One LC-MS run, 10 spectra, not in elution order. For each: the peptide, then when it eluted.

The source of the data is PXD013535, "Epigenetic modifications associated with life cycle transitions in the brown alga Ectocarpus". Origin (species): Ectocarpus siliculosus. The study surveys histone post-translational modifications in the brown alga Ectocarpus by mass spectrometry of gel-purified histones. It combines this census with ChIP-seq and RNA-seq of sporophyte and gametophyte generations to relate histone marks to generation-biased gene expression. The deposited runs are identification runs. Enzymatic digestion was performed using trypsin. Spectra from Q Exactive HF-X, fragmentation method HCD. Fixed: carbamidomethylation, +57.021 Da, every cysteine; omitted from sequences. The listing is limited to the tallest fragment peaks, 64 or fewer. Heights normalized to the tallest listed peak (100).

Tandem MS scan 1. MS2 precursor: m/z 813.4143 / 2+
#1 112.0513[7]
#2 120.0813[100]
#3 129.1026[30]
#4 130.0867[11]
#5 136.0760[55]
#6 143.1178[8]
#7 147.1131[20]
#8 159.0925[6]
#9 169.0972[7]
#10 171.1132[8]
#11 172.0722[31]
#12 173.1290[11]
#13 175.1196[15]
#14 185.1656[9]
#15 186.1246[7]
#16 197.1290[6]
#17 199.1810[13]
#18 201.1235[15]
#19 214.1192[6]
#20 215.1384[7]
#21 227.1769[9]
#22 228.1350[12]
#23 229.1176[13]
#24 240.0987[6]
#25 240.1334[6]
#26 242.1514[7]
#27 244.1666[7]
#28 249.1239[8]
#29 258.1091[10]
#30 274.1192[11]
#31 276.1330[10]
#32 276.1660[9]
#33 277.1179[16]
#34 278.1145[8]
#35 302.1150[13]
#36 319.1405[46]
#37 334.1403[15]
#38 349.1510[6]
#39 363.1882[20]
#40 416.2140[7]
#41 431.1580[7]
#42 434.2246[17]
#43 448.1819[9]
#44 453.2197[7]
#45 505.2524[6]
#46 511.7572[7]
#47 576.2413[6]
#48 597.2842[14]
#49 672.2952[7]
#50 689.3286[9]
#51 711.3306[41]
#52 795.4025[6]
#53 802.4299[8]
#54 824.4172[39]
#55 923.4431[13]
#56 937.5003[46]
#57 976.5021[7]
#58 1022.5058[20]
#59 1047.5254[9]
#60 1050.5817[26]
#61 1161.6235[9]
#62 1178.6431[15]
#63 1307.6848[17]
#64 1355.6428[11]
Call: NGFEQLLINYASEK
Reliability: confident
What each peak is:
immonium F	120.0813
immonium Y	136.0760
b3	319.1405
y8	937.5003
y6	711.3306
y7	824.4172
b2	172.0722
y1-18	129.1026
y9	1050.5817
y1	147.1131
y3	363.1882
y11	1307.6848
y4	434.2246
int FE	277.1179
int GFE	334.1403
y10	1178.6431
y5	597.2842
int LL-28	199.1810
b3-17	302.1150
int IN	228.1350
y1-17	130.0867
int EQ	258.1091
b6	689.3286
b4	448.1819
int LL	227.1769
y10-17	1161.6235
int FE-28	249.1239
int NY	278.1145
b4-17	431.1580
int QL	242.1514
y4-18	416.2140
b6-17	672.2952
int NYA	349.1510
b5	576.2413
int EQ-18	240.0987
Recorded at 81.0 min

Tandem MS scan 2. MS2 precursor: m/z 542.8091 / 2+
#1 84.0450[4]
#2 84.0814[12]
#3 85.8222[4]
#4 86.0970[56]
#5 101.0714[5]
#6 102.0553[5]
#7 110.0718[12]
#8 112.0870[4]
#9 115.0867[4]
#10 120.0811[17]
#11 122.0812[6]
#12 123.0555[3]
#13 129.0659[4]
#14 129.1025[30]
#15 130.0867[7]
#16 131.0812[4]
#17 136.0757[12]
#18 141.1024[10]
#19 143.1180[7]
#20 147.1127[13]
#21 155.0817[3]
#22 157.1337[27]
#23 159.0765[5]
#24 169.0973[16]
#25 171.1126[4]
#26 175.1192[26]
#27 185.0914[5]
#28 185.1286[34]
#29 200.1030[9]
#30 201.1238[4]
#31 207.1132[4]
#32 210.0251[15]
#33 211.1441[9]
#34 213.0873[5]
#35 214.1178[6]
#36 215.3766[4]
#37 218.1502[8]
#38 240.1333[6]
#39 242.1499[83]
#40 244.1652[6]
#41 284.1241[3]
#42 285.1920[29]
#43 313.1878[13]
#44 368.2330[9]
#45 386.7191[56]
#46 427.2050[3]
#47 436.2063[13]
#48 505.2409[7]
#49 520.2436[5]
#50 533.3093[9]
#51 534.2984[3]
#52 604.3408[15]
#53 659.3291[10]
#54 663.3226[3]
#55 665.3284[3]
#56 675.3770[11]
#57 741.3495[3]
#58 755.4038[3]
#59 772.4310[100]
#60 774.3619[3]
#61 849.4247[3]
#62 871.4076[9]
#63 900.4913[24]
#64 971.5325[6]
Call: LAGAPAASTVAR
Reliability: confident
What each peak is:
y8	772.4310
b3	242.1499
immonium L/I	86.0970
y8^2	386.7191
b2	185.1286
a4	285.1920
a2	157.1337
y1	175.1192
y10	900.4913
int AP	169.0973
y6	604.3408
b4	313.1878
y7	675.3770
int AP-28	141.1024
y5	533.3093
int AGA	200.1030
int VA-28	143.1180
y11	971.5325
int APA	240.1333
int AG-28	101.0714
int AS	159.0765
int AG	129.0659
int VA	171.1126
int AS-28	131.0812
immonium R-17	112.0870
int TV	201.1238
prec-17^2	534.2984
y8-17	755.4038
Recorded at 32.5 min

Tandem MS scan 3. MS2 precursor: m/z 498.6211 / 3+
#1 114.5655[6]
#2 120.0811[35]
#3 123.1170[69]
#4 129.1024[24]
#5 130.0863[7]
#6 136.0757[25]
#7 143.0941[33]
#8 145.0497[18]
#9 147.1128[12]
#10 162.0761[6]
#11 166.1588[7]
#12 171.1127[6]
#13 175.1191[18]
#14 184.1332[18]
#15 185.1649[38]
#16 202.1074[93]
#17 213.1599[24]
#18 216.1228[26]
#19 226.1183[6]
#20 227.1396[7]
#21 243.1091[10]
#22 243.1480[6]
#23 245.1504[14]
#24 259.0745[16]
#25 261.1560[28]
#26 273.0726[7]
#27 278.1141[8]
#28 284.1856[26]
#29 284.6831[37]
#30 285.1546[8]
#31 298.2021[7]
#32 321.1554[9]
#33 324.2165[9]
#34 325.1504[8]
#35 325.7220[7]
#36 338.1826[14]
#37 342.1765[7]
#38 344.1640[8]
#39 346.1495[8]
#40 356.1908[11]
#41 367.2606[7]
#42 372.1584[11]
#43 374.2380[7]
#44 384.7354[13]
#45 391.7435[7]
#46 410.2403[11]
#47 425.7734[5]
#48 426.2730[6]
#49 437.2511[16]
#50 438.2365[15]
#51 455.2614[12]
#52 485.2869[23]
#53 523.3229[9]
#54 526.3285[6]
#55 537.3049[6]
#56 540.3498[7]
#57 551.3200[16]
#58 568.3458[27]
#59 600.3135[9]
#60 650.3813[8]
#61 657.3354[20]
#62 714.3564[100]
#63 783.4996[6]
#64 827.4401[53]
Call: VLLGNAVIGGYVYR
Reliability: confident
What each peak is:
y6	714.3564
y7	827.4401
a2	185.1649
b6	568.3458
immonium Y	136.0757
b2	213.1599
y5	657.3354
y1	175.1191
y3	437.2511
b6-17	551.3200
y2	338.1826
int LGNA	356.1908
int GNA	243.1091
y2-17	321.1554
y4	600.3135
b7-17	650.3813
int GGY	278.1141
int LGN	285.1546
a6	540.3498
int GNAV	342.1765
Recorded at 73.3 min

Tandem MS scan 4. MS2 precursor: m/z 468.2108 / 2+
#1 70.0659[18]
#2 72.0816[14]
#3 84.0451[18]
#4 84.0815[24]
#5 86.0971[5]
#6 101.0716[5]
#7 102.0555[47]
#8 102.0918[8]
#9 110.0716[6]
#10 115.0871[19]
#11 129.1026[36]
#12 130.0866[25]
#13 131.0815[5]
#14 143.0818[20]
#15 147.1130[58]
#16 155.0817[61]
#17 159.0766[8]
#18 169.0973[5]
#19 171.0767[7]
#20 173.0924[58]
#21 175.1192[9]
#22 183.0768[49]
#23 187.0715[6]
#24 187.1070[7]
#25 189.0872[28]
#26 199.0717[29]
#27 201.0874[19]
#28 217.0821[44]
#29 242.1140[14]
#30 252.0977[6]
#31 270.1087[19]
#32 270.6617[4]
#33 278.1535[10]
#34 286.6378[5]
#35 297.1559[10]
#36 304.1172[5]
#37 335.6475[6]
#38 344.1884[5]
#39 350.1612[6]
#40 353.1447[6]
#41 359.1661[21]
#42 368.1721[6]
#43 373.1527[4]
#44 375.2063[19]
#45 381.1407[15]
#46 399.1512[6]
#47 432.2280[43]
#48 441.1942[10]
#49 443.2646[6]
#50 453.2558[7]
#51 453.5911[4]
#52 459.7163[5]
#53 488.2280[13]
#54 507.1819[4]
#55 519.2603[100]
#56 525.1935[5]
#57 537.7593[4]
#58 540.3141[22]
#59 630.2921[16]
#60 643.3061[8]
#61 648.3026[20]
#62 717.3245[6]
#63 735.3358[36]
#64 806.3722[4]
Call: EASESGPMK
Reliability: confident
What each peak is:
y5	519.2603
int GP	155.0817
a2	173.0924
y1	147.1130
b2-18	183.0768
a1	102.0555
int SE	217.0821
y4	432.2280
y7	735.3358
y1-18	129.1026
int SE-18	199.0717
int SE-28	189.0872
y1-17	130.0866
immonium K-17	84.0815
y7-18^2	359.1661
y6	648.3026
b3-18	270.1087
y3	375.2063
b2	201.0874
immonium E-18	84.0451
immonium P	70.0659
y6-18	630.2921
int SGP	242.1140
y2	278.1535
int AS	159.0766
y7-18	717.3245
y7^2	368.1721
b4-18	399.1512
int AS-28	131.0815
int SGPM	373.1527
y8	806.3722
Recorded at 19.5 min

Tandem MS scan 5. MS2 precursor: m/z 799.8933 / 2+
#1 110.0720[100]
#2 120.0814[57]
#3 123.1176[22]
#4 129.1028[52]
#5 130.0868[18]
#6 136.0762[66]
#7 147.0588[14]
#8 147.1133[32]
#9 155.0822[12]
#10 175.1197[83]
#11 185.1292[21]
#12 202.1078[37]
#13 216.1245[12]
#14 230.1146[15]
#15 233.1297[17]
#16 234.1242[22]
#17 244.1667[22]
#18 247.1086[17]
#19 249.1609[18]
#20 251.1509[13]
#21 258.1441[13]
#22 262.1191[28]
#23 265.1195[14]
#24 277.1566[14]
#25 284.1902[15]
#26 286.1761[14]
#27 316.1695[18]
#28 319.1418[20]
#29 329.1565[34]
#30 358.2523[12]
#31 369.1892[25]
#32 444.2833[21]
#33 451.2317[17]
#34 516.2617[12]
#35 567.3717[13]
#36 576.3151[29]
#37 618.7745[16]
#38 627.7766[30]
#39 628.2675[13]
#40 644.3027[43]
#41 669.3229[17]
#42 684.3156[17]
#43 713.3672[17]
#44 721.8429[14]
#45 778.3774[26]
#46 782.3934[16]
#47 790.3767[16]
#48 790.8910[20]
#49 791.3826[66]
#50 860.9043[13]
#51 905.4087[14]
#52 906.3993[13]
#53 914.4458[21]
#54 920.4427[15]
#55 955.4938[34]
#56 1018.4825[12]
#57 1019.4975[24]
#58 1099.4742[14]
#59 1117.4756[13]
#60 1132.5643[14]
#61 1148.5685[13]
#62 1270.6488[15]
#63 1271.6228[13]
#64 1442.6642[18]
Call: RGDTVDYIVEFER
Reliability: confident
What each peak is:
y1	175.1197
immonium Y	136.0762
prec-17^2	791.3826
immonium F	120.0814
b6	644.3027
y7	955.4938
b3	329.1565
b9	1019.4975
prec-18^2	790.8910
y12	1442.6642
y11-18^2	684.3156
y3	451.2317
y10	1270.6488
b8	920.4427
y12^2	721.8429
b10	1148.5685
Recorded at 60.9 min

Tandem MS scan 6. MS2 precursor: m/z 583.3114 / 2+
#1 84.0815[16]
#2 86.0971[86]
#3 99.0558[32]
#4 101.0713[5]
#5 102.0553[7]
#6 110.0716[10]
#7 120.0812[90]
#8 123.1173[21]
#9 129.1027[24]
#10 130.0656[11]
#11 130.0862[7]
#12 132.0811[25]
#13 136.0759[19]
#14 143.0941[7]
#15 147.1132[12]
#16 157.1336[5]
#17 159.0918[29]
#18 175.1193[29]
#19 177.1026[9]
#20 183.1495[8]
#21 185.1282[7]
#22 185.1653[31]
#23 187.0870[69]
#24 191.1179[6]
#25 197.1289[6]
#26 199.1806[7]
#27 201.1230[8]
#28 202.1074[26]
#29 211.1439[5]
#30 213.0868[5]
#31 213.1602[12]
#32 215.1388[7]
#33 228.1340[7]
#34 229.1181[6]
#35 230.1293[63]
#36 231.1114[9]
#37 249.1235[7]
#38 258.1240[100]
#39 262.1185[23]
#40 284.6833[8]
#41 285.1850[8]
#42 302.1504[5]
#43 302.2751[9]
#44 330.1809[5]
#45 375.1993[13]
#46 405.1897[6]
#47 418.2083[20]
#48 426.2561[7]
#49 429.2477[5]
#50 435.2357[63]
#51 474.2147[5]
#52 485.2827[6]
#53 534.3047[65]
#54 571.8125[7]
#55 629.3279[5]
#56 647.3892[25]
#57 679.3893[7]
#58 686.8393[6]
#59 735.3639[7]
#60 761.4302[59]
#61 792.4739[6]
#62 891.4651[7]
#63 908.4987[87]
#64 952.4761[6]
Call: AWFNIVPYR
Reliability: confident
What each peak is:
b2	258.1240
immonium F	120.0812
y7	908.4987
immonium L/I	86.0971
y4	534.3047
y3	435.2357
a2	230.1293
y6	761.4302
int IV-28	185.1653
y1	175.1193
immonium W	159.0918
y5	647.3892
int FN	262.1185
y3-17	418.2083
immonium Y	136.0759
int IV	213.1602
y7-17	891.4651
int NI	228.1340
int VP	197.1289
b3	405.1897
Recorded at 76.8 min

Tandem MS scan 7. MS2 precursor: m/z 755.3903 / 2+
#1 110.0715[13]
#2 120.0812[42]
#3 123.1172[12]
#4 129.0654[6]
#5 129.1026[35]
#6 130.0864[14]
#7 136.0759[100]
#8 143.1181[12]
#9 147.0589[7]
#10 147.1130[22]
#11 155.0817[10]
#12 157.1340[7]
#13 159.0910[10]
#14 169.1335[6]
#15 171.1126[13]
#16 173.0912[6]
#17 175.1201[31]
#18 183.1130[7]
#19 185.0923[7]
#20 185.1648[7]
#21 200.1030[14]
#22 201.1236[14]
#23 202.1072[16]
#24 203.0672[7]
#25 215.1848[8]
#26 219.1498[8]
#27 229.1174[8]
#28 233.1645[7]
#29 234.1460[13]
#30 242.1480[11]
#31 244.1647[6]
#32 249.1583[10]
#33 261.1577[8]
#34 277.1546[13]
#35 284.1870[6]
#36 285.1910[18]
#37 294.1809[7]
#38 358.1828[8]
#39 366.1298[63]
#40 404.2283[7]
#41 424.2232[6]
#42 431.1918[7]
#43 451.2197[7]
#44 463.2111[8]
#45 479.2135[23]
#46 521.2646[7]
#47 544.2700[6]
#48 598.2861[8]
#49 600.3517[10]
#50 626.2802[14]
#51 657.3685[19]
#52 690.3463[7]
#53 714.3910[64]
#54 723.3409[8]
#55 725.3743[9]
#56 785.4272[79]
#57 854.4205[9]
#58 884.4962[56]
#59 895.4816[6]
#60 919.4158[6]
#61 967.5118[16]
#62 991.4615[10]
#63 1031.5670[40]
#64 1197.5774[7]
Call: SDYLFVAGGPVGTAR
Reliability: confident
What each peak is:
immonium Y	136.0759
y9	785.4272
y8	714.3910
b3	366.1298
y10	884.4962
immonium F	120.0812
y11	1031.5670
y1	175.1201
b4	479.2135
y7	657.3685
b5	626.2802
int YL	277.1546
int VA	171.1126
int VA-28	143.1181
int YL-28	249.1583
int GP	155.0817
y6	600.3517
int LF	261.1577
a5	598.2861
a4	451.2197
y4	404.2283
int LF-28	233.1645
b2	203.0672
int YLF	424.2232
int AG	129.0654
int TA	173.0912
Recorded at 67.4 min

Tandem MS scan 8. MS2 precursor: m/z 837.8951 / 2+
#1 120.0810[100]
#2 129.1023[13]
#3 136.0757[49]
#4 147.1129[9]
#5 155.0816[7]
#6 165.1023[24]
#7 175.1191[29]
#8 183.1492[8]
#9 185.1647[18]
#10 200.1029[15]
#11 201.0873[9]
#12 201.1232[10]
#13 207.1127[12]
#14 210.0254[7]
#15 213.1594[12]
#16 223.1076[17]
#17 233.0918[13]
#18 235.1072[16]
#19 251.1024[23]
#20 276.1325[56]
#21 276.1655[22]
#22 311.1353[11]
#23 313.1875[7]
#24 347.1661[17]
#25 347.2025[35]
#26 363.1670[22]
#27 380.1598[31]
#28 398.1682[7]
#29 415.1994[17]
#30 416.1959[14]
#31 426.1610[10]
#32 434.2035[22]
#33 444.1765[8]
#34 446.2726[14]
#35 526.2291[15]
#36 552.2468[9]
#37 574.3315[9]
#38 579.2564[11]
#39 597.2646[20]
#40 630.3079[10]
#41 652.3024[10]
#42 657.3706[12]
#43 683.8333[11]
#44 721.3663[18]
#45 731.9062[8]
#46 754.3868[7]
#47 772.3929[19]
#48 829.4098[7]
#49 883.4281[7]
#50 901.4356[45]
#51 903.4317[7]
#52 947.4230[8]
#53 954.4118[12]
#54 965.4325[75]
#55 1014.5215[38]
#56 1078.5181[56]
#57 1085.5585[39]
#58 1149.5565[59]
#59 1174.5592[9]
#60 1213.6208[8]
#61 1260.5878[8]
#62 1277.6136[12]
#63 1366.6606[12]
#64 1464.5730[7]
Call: YSFQAIEDM[Oxidation]QVATR
Reliability: confident
What each peak is:
immonium F	120.0810
y8	965.4325
y10	1149.5565
y9	1078.5181
int FQ	276.1325
immonium Y	136.0757
y8-64	901.4356
y10-64	1085.5585
y9-64	1014.5215
y3	347.2025
b3-18	380.1598
y1	175.1191
b2	251.1024
int SFQ	363.1670
int SFQA	434.2035
y2	276.1655
b5	597.2646
y7-64	772.3929
y6	721.3663
a2	223.1076
int SF	235.1072
int QA	200.1029
b4	526.2291
y4	446.2726
b2-18	233.0918
y11	1277.6136
int SF-28	207.1127
y6-64	657.3706
b8	954.4118
b5-18	579.2564
y11-18^2	630.3079
y5	574.3315
y11-64	1213.6208
y11-17	1260.5878
y8-18	947.4230
int QAI	313.1875
b3	398.1682
Recorded at 58.2 min

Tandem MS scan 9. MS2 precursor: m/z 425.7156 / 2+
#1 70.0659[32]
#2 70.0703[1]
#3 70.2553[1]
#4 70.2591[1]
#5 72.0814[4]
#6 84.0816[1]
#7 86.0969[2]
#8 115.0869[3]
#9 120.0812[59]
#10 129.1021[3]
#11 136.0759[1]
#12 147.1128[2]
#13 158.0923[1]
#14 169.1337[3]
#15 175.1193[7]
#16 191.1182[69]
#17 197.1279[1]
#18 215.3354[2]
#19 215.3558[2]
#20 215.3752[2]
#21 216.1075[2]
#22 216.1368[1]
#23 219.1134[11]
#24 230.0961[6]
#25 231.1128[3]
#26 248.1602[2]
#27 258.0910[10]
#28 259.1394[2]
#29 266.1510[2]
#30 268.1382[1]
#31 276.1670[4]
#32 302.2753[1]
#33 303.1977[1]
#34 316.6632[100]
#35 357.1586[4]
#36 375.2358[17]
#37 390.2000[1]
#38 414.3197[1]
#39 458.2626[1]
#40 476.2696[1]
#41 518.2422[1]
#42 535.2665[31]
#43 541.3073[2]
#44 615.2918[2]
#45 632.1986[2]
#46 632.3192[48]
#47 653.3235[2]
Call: AFPCVTR
Reliability: confident
What each peak is:
y5^2	316.6632
a2	191.1182
immonium F	120.0812
y5	632.3192
immonium P	70.0659
y4	535.2665
y3	375.2358
b2	219.1134
int PC	258.0910
y1	175.1193
int PC-28	230.0961
int PCV	357.1586
y2	276.1670
immonium V	72.0814
y5-17	615.2918
y2-17	259.1394
y1-17	158.0923
y4-17	518.2422
y4^2	268.1382
y6^2	390.2000
Recorded at 37.9 min

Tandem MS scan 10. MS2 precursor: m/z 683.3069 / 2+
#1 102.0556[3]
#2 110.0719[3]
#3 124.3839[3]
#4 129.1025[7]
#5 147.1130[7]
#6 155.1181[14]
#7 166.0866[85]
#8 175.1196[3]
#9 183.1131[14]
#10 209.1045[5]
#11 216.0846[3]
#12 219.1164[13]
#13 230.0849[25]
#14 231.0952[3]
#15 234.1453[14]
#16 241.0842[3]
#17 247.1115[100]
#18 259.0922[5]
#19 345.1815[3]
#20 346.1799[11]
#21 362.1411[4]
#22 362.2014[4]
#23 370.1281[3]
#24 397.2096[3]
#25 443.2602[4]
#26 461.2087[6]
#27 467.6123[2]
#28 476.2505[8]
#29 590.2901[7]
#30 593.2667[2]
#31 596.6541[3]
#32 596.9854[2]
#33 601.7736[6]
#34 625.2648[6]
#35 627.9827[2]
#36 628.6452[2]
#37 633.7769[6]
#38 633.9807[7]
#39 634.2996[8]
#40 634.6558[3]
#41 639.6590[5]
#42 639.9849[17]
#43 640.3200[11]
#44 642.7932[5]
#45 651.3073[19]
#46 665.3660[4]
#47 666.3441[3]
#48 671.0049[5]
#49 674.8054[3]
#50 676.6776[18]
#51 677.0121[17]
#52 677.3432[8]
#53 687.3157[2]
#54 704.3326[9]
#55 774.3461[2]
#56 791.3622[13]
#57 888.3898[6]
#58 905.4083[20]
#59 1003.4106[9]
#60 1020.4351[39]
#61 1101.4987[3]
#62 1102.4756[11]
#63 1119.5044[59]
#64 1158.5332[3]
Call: VM[Oxidation]VDNSNNNQSK
Reliability: confident
What each peak is:
b2	247.1115
y10	1119.5044
y9	1020.4351
y8	905.4083
prec-64^2	651.3073
b2-64	183.1131
y2	234.1453
a2	219.1164
y7	791.3622
y10-17	1102.4756
b3	346.1799
y6	704.3326
y9-17	1003.4106
y4	476.2505
y1	147.1130
y5	590.2901
y1-18	129.1025
y11^2	633.7769
y11-17^2	625.2648
y8-17	888.3898
b4	461.2087
y11-64^2	601.7736
y3	362.2014
int M[Oxidation]VD	362.1411
y3-17	345.1815
b4-64	397.2096
y10-18	1101.4987
y7-17	774.3461
Recorded at 17.8 min